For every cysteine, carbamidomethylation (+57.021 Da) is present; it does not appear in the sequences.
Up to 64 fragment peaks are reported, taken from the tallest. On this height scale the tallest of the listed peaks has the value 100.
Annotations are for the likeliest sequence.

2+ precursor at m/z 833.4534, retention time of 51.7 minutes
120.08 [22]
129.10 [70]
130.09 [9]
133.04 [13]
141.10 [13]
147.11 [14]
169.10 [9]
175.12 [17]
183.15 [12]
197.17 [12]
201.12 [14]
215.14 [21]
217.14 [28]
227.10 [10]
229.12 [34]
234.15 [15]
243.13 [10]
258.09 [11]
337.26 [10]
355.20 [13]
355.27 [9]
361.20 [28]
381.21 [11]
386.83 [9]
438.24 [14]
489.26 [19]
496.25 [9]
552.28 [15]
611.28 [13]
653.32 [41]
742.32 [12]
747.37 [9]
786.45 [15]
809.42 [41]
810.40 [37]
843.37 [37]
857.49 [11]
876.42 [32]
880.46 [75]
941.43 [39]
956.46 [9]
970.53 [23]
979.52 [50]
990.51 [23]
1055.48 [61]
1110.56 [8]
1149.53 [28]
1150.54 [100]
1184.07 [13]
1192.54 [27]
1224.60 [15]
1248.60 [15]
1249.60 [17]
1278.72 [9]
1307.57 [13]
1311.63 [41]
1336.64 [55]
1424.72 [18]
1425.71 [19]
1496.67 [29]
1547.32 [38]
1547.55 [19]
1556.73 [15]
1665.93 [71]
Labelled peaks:
| m/z | ion |
|---|---|
| 147.11 | y1 +K |
| 234.15 | y2 +S |
| 381.21 | y3 +F |
| 438.24 | y4 +G |
| 552.28 | y5 +N |
| 653.32 | y6 +T |
| 809.42 | y8 +GV |
| 880.46 | y9 +A |
| 979.52 | y10 +V |
| 1110.56 | y11 +M |
| 1224.60 | y12 +N |
| 1311.63 | y13 +S |
| 1424.72 | y14 +L |
| 355.27 | b3 +KLL |
| 786.45 | b7 |
| 857.49 | b8 +A |
| 129.10 | y1-H2O |
| 130.09 | y1-NH3 |
| 337.26 | b3-H2O |
| 120.08 | immonium F |
| 1425.71 | y14 M+1 |
Best match: KLLSNMVAGVTNGFSK
Assignment confidence: 0.99
PTMs: none | Chemical formula: C73H124N20O22S | Precursor error: +0.2 ppm | Bonds covered: 13 of 15 | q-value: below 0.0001 | Precursor neutral mass: 1664.892 Da
Apparently also in the isolation window: APCSVCIETGVEWR (2+), giving b2 169.10, y1 175.12, y2 361.20, y6 747.37, y7 876.42, y9 1149.53, y10 1248.60

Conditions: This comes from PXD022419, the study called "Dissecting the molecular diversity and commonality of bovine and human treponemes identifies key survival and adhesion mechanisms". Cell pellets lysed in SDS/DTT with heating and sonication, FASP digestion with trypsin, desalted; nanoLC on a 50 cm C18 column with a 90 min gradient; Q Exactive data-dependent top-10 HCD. Proteolytic enzyme: trypsin. Instrument used: Q Exactive.